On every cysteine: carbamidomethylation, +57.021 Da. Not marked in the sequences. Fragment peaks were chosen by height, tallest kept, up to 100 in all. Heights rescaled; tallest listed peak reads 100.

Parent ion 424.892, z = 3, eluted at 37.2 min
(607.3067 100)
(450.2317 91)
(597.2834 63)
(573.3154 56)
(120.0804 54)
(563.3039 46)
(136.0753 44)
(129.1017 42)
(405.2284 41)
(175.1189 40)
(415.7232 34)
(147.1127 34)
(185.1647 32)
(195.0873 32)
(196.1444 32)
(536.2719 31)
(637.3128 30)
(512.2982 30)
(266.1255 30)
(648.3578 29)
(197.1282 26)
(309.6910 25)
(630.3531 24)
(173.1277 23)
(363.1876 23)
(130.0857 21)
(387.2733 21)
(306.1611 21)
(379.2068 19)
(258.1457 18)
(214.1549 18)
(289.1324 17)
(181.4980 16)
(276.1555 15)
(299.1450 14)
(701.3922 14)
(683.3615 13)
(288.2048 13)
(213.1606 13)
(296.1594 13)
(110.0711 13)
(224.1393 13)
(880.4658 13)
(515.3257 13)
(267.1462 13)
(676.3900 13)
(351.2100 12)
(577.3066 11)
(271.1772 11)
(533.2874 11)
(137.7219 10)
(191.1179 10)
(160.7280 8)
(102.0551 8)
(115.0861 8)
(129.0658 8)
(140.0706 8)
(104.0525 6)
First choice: GHAIAM[Oxidation]LLSSEK, 99%
Intensity explained: 28% | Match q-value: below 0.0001 | Protein's organism: Toxoplasma gondii | Residues the ladder does not order: G1-H2, A5-M6, L8-S9
Fragment ions: 102.0551 -> imm E, 104.0525 -> imm M, 110.0711 -> imm H, 129.1017 -> y1-H2O, 130.0857 -> y1-NH3, 147.1127 -> y1, 195.0873 -> b2, 258.1457 -> y2-H2O, 266.1255 -> b3, 276.1555 -> y2, 299.1450 -> b6^2, 363.1876 -> y3, 379.2068 -> b4, 533.2874 -> b6-CH4SO, 563.3039 -> y5, 597.2834 -> b6, 676.3900 -> y6

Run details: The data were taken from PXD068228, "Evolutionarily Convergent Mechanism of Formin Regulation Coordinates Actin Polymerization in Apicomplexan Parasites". Species of origin: Toxoplasma gondii ME49. Sample conditions: strain: ME49; extract: in-gel tryptic digest. Proteins were proteolysed with trypsin. For these measurements the instrument was Orbitrap Eclipse.